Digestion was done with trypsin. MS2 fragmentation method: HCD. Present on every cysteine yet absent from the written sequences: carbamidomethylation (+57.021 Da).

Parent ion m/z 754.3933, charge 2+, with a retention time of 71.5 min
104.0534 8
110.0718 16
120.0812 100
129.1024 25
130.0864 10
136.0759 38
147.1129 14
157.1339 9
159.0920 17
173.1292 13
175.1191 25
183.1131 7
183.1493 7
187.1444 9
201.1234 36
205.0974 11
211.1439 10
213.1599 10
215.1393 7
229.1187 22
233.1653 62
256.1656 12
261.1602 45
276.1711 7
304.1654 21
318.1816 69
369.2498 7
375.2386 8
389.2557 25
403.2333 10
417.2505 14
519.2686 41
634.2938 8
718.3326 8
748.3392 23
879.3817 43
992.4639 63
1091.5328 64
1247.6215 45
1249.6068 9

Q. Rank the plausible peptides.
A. IFGVVLMNDWSAR, probability 99%

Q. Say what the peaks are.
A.
- 120.0812: immonium F
- 318.1816: b3
- 1091.5328: y9
- 992.4639: y8
- 233.1653: a2
- 1247.6215: y11
- 261.1602: b2
- 879.3817: y7
- 519.2686: y4
- 175.1191: y1
- 389.2557: a4
- 748.3392: y6
- 304.1654: int. FGV
- 159.0920: immonium W
- 417.2505: b4
- 256.1656: int. GVV
- 205.0974: int. FG
- 213.1599: int. VL
- 403.2333: int. FGVV
- 104.0534: immonium M
- 634.2938: y5
- 369.2498: int. GVVL

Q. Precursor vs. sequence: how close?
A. Theory gives m/z 754.3899; the error is then +4.5 ppm.

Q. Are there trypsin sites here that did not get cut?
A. None.

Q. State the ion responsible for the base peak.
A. Assignment for m/z 120.0812: immonium F, i.e. the immonium ion of phenylalanine.